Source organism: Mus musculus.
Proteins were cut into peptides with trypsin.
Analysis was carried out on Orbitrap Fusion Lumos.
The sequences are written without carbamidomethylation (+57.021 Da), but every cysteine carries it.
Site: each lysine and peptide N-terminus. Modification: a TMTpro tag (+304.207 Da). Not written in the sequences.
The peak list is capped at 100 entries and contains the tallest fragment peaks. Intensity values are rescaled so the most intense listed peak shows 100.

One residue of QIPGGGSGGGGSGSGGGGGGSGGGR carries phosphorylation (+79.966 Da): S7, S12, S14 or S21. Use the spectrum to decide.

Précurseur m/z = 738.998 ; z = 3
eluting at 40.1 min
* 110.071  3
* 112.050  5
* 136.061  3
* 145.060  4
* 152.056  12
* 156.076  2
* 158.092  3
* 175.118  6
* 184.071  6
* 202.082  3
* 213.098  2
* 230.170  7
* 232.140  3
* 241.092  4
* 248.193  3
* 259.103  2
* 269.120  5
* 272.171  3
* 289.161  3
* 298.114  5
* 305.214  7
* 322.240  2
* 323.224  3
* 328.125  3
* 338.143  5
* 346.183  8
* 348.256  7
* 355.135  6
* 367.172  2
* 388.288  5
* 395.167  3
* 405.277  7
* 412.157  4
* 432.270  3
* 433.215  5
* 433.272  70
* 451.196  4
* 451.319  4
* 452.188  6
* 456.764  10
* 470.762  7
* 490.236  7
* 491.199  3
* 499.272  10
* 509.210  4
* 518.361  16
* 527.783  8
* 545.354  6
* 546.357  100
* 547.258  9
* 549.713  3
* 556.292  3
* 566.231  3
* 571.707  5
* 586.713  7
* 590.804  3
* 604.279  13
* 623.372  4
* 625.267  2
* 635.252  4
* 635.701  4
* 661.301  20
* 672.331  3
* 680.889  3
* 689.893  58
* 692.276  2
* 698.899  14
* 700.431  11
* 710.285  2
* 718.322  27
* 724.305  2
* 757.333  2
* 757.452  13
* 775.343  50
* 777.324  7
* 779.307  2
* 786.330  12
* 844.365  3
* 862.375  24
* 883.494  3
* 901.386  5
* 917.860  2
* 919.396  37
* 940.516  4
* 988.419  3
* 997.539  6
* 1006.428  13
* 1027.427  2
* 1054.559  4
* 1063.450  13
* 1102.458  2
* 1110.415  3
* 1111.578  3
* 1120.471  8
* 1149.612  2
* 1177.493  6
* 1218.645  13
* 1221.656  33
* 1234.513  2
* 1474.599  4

Result: site S7, QIPGGGS(+79.97)GGGGSGSGGGGGGSGGGR. The site that agrees with y14 at 1006.428, y15 at 1063.450 and y16 at 1120.471 is S7 and not S12. Looking at y12 at 862.375, y13 at 919.396 and y14 at 1006.428, the match is with S7, not with S14. ion(s): y10 at 718.322, y11 at 775.343 and y13 at 919.396 | fits: S7 | does not fit: S21.

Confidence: 99%
Explained peaks:
mz,ion
145.060,internal GS
158.092,y1-17
175.118,y1
184.071,internal GGS-18
202.082,internal GGS
232.140,y2
259.103,internal GGGS
289.161,y3
305.214,intact tag
346.183,y4
405.277,a1
433.215,y5
433.272,b1
451.196,y13-18^2+
490.236,y6
518.361,a2
546.357,b2
547.258,y7
604.279,y8
661.301,y9
700.431,b4
718.322,y10
757.333,y11-18
757.452,b5
775.343,y11
786.330,y23-98^2+
844.365,y12-18
862.375,y12
883.494,b7-98
901.386,y13-18
919.396,y13
940.516,b8-98
988.419,y14-18
997.539,b9-98
1006.428,y14
1054.559,b10-98
1063.450,y15
1102.458,y16-18
1111.578,b11-98
1120.471,y16
1177.493,y17
1234.513,y18
1474.599,y22-98